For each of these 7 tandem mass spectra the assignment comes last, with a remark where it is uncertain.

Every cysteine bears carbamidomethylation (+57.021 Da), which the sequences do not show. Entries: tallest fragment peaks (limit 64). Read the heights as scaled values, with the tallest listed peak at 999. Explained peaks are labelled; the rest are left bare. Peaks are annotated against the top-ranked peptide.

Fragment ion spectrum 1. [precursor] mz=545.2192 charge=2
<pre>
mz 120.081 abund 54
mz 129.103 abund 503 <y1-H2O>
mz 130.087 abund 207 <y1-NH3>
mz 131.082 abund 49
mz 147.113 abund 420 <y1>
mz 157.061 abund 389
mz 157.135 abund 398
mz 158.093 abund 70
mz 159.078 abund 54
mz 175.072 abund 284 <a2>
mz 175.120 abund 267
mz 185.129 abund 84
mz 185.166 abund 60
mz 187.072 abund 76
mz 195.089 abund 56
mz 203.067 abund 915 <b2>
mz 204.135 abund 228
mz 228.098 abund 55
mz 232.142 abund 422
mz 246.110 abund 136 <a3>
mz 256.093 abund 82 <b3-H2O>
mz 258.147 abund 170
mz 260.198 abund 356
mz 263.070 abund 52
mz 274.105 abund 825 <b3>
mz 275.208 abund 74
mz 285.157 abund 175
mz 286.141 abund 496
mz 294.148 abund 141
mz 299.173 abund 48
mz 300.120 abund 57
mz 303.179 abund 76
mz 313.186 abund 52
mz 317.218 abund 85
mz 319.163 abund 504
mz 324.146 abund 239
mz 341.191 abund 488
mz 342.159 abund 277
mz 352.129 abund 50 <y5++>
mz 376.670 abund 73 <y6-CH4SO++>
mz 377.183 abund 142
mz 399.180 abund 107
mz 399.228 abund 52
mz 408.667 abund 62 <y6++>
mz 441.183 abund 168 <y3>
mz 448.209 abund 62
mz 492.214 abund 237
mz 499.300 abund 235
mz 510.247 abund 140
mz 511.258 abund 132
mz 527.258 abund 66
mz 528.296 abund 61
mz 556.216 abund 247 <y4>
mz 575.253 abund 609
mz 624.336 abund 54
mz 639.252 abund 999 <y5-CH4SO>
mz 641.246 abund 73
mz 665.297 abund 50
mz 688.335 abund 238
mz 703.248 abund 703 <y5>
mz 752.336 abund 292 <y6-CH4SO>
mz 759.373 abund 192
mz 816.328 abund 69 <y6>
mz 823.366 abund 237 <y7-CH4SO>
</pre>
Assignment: SDAIM(ox)DMM(diox)K
Reliability: tentative, 50%
Runners-up: SDAIM(ox)DM(diox)MK, tentative, 40%
The site of the modification is ambiguous.

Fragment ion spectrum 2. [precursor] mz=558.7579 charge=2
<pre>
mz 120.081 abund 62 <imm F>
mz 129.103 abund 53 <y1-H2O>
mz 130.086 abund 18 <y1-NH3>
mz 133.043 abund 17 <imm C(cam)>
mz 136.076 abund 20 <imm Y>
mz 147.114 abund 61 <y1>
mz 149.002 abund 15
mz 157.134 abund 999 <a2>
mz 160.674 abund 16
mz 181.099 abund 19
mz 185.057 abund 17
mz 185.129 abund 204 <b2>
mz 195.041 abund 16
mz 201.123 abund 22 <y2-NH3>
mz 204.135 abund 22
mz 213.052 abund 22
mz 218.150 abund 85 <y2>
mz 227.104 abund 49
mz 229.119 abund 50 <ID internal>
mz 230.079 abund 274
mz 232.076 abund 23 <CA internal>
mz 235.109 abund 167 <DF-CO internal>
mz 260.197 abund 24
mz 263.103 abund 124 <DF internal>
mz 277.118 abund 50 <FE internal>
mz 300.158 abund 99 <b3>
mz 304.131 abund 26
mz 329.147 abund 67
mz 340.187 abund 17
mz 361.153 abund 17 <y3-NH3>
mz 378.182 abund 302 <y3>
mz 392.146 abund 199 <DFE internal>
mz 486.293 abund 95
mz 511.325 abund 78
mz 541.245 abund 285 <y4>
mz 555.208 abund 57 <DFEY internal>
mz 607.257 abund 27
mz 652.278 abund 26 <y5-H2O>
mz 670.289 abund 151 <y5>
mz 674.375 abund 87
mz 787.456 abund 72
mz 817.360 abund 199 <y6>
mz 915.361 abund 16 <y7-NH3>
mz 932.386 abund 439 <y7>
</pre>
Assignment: AIDFEYCAK
Reliability: confident, 99%

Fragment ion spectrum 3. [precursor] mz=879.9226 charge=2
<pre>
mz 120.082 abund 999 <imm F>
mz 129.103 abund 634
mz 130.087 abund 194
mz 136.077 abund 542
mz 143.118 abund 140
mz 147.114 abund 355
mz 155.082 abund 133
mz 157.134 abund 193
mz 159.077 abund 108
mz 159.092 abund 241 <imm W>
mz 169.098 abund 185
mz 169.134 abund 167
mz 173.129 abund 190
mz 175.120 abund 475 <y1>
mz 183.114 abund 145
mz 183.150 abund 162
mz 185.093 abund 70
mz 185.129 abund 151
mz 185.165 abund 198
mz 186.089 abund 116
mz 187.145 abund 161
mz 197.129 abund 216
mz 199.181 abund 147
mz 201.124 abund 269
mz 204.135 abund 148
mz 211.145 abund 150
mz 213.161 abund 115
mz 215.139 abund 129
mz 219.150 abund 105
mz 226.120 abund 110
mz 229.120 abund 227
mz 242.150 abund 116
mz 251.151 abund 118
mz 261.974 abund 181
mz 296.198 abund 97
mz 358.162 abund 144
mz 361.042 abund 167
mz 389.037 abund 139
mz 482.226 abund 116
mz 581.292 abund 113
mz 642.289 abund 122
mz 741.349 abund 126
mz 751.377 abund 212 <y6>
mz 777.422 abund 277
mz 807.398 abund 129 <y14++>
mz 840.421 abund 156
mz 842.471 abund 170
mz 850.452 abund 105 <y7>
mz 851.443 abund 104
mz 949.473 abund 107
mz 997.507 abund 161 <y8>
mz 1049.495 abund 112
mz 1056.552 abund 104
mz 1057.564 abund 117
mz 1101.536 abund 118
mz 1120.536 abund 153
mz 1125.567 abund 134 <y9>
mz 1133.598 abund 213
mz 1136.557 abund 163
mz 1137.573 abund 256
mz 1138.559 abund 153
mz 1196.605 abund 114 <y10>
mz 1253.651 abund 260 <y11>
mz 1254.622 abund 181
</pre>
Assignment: GSSSWGAQFVSNVFER as its M+1 isotope
Reliability: confident, 99%

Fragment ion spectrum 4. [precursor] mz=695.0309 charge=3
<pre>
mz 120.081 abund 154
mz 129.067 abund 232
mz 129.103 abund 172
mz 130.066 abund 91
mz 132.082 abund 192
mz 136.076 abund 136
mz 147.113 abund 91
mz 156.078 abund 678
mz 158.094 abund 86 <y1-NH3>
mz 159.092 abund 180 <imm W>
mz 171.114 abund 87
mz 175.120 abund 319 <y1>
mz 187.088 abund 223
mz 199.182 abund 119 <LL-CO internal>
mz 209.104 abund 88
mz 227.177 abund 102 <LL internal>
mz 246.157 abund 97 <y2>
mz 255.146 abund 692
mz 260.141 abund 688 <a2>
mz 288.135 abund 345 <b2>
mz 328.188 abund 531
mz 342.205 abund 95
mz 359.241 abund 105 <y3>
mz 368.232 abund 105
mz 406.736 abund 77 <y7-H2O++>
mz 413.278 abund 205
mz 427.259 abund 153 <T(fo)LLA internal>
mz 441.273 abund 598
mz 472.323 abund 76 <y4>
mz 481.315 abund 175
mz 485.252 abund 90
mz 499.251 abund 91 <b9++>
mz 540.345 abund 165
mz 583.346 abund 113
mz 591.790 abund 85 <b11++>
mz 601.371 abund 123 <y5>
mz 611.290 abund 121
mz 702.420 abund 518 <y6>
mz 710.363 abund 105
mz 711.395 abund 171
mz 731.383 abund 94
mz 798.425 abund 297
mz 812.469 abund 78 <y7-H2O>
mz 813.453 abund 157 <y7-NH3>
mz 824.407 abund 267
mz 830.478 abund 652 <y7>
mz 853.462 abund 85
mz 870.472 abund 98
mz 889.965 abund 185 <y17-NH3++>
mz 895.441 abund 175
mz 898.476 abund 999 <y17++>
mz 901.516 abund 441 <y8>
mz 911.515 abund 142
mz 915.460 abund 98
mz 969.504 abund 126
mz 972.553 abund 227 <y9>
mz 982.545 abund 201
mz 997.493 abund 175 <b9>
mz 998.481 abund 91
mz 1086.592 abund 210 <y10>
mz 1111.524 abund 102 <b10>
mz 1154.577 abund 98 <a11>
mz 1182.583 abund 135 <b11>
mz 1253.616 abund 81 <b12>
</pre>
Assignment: TWGGRPENVNAAQTT(fo)LLAR
Reliability: fairly confident, 85%
Runners-up: another sequence or form, doubtful, 15%

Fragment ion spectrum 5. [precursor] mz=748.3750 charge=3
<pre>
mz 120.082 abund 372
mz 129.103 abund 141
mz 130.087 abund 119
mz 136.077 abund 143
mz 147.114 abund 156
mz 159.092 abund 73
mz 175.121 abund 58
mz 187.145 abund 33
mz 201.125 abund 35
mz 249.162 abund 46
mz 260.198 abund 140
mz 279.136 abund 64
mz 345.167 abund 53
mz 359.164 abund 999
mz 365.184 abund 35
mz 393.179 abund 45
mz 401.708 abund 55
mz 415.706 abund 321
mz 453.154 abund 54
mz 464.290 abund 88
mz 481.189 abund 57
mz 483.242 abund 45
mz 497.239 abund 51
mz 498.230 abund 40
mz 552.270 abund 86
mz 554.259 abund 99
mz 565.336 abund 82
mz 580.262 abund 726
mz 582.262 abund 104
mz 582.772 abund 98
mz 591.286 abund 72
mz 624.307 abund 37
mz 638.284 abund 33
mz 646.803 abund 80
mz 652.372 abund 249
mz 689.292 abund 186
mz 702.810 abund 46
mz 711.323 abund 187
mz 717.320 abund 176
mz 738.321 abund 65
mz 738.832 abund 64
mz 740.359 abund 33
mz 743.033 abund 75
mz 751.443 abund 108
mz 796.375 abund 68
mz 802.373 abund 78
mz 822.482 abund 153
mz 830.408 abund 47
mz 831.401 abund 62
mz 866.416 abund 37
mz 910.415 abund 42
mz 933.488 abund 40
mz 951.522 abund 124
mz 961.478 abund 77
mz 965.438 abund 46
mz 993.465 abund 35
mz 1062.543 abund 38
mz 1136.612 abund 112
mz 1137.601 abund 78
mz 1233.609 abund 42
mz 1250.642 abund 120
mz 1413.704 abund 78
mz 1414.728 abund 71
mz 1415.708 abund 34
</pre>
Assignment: no confident match

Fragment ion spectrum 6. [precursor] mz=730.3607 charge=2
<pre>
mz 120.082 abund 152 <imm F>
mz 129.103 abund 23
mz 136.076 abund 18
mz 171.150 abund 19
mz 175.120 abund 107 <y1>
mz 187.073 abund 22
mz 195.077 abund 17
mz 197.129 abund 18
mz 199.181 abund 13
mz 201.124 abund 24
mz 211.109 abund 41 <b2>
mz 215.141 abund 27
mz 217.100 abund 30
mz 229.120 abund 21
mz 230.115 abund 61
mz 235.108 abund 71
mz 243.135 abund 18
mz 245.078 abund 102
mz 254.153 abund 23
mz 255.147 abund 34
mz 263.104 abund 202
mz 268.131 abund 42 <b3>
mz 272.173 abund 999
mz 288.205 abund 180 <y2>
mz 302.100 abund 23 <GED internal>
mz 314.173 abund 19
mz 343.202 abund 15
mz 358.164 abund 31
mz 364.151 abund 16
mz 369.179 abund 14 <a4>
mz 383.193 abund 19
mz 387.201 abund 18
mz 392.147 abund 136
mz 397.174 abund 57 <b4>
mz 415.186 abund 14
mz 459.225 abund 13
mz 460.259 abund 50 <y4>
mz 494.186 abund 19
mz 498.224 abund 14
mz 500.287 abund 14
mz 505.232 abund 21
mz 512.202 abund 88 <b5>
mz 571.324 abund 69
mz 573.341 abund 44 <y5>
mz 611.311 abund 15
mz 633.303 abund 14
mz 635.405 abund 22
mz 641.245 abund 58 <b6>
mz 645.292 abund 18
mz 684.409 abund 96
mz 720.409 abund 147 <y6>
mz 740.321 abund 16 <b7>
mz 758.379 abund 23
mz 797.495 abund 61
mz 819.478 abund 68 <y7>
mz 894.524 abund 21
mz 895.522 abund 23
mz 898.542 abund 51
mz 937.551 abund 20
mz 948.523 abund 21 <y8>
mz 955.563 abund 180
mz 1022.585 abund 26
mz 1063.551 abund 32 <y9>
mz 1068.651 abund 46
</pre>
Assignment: IN(-nh3)GEDEVFIGDIR
Reliability: leaning, 75%
Runners-up: another sequence or form, doubtful, 25%

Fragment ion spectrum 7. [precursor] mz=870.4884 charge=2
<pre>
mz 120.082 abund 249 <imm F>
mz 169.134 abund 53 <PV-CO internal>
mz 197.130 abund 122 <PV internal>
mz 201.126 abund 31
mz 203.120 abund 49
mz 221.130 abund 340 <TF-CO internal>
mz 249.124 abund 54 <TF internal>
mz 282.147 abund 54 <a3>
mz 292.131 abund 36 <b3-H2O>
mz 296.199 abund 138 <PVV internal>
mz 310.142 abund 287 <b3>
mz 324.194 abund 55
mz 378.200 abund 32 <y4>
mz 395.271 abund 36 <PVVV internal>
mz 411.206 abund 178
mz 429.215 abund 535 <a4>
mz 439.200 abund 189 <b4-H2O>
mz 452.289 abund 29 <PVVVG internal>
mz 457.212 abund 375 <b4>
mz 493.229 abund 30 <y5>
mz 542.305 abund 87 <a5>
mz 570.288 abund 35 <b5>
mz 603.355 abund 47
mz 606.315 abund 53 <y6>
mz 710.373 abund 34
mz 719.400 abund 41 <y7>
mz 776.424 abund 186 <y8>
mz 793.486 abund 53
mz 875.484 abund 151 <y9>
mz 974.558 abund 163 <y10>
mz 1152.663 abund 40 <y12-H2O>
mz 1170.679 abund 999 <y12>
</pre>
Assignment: (pyro)-EPTFIPVVVGLLDSSGK
Reliability: leaning, 75%
Runners-up: another sequence or form, doubtful, 25%

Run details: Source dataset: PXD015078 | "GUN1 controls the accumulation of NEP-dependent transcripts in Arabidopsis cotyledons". The sample originates from Arabidopsis thaliana. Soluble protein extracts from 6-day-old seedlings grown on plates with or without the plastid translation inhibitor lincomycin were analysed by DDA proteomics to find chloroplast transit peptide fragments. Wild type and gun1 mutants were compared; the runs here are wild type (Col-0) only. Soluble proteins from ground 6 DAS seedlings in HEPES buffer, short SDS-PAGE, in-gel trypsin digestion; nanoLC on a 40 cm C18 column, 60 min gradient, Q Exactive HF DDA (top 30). Protein digestion was performed with trypsin.